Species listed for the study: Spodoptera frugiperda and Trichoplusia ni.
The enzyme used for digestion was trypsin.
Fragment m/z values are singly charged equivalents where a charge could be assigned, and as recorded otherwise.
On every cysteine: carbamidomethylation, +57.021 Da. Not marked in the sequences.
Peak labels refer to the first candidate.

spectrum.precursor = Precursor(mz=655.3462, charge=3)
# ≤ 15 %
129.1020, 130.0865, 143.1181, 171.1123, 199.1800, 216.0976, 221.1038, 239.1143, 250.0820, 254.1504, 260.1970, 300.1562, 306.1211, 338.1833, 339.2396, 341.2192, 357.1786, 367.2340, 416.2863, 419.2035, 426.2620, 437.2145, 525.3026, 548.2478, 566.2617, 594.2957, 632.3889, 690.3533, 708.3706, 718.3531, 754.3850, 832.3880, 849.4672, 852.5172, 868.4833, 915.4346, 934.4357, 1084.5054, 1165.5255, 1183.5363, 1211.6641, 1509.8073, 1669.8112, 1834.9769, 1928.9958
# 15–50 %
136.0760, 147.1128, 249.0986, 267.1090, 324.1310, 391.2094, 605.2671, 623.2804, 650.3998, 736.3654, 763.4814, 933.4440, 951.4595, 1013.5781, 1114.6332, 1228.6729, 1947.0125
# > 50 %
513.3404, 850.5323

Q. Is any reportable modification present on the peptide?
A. No, none.

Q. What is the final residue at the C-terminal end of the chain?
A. Lysine, symbol K.

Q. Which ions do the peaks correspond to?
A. 147.1128 -> y1 +K | 260.1970 -> y2 +I | 416.2863 -> y4 +GV | 513.3404 -> y5 +P | 650.3998 -> y6 +H | 763.4814 -> y7 +L | 1013.5781 -> y9 +YS | 1114.6332 -> y10 +T | 1228.6729 -> y11 +N | 849.4672 -> y16 2+ | 1834.9769 -> y17 +H | 267.1090 -> b2 +EH | 324.1310 -> b3 +G | 437.2145 -> b4 +I | 566.2617 -> b5 +E | 623.2804 -> b6 +G | 736.3654 -> b7 +I | 951.4595 -> b9 +NT | 129.1020 -> y1-H2O | 130.0865 -> y1-NH3 | 1509.8073 -> y14-H2O | 249.0986 -> b2-H2O | 306.1211 -> b3-H2O | 419.2035 -> b4-H2O | 548.2478 -> b5-H2O | 605.2671 -> b6-H2O | 718.3531 -> b7-H2O | 832.3880 -> b8-H2O | 933.4440 -> b9-H2O | 934.4357 -> b9-NH3 | 1183.5363 -> b11-H2O | 239.1143 -> a2 | 708.3706 -> a7 | 143.1181 -> int. GI-CO | 171.1123 -> int. GI | 216.0976 -> int. NT | 254.1504 -> int. PGV | 300.1562 -> int. GIE | 338.1833 -> int. SLH | 357.1786 -> int. GIEG | 367.2340 -> int. PGVI | 391.2094 -> int. HPGV | 136.0760 -> immonium Y

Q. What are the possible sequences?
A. {"EHGIEGINTYSLHPGVIK": 0.99}

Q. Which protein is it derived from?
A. Retinol dehydrogenase 13-like (LOC113492848, A0A7E5VDG4, Trichoplusia ni), residues 202 to 219.

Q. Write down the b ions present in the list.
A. b2, b3, b4, b5, b6, b7 and b9.

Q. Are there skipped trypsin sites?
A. The peptide contains none.

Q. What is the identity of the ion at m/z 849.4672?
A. What appears at m/z 849.4672 is y16 2+, namely the last 16 residues (GIEGINTYSLHPGVIK), charge 2+.